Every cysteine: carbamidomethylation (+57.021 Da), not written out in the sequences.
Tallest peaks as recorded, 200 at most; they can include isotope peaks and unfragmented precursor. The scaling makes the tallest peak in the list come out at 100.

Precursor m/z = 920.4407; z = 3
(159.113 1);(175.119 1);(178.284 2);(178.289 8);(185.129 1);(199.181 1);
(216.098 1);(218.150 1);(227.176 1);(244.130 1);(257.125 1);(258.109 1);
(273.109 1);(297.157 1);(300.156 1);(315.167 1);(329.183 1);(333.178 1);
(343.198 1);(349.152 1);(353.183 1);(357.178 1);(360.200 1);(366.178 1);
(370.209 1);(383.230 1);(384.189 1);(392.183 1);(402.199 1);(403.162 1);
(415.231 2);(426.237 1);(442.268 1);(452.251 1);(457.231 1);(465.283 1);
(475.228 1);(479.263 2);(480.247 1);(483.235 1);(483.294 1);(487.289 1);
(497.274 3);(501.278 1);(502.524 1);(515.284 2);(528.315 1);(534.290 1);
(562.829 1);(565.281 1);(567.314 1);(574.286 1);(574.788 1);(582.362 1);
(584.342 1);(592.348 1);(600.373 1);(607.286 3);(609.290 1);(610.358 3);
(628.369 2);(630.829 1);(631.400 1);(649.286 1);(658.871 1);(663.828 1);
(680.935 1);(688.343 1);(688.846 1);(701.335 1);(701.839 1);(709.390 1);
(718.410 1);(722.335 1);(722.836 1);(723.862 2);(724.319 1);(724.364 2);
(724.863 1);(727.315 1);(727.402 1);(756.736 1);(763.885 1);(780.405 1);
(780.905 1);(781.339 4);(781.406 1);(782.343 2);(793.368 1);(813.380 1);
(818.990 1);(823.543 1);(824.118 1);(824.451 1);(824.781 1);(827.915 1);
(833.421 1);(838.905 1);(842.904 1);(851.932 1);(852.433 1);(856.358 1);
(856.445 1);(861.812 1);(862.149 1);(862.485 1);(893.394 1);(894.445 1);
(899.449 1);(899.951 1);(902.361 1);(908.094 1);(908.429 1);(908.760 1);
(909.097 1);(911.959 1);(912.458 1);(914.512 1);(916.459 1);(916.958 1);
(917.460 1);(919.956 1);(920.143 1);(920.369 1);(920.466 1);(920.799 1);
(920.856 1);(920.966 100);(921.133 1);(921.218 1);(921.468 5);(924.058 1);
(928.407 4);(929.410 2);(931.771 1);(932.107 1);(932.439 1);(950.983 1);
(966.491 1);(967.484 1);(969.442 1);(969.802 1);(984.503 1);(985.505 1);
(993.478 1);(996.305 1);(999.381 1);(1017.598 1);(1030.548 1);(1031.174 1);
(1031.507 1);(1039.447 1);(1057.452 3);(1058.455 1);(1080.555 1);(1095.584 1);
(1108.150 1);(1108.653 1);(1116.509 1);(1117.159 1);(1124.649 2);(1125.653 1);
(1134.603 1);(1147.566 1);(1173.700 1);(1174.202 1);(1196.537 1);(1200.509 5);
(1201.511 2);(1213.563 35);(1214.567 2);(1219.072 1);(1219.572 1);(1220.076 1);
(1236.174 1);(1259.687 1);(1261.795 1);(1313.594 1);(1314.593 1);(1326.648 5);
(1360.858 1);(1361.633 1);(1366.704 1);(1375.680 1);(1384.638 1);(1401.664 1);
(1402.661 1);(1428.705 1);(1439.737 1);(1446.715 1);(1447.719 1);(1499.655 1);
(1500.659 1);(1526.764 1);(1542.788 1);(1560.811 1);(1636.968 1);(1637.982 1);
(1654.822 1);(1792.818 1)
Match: QQILTE[Methyl]EQYLDALE[Methyl]EFGDEFDAK (90%)
Modifications: methylation on E6 and methylation on E14; Monoisotopic mass: 2758.2861 Da; Error: +5.1 ppm; Backbone bonds with an ion: 20 of 22; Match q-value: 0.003; From protein: DNA-directed RNA polymerase subunit beta' (rpoC, P0A8T8); Residues: 157-179; Measured neutral mass: 2758.300 Da; Order taken from the database: A22-K23
Peaks accounted for: 1200.509 is y10, 928.407 is y8, 781.339 is y7, 1057.452 is y9, 1201.511 is y10 isotope, 929.410 is y8 isotope, 782.343 is y7 isotope, 1313.594 is y11, 1147.566 is b9, 984.503 is b8, 218.150 is y2, 333.178 is y3, 1446.715 is b12, 1058.455 is y9 isotope, 483.294 is b4, 1314.593 is y11 isotope, 856.445 is b7, 353.183 is b3-NH3, 727.402 is b6, 1447.719 is b12 isotope, 1499.655 is y13, 480.247 is y4, 985.505 is b8 isotope, 724.319 is y6, 392.183 is YLD internal, 370.209 is b3, 257.125 is b2, 584.342 is b5, 709.390 is b6-H2O, 1500.659 is y13 isotope, 609.290 is y5, 1384.638 is y12, 315.167 is y3-H2O, 1375.680 is b11, 966.491 is b8-H2O, 1428.705 is b12-H2O, 300.156 is LDA internal, 567.314 is b5-NH3, 1039.447 is y9-H2O, 465.283 is b4-H2O, 457.231 is ALE[Methyl]E internal

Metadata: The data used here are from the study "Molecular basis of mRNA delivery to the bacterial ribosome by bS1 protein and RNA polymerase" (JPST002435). The sample comes from Escherichia coli. Sample conditions: fraction: peptide SEC fraction 6. Proteins were proteolysed with trypsin. Note that the data were acquired on Orbitrap Fusion Lumos with HCD fragmentation.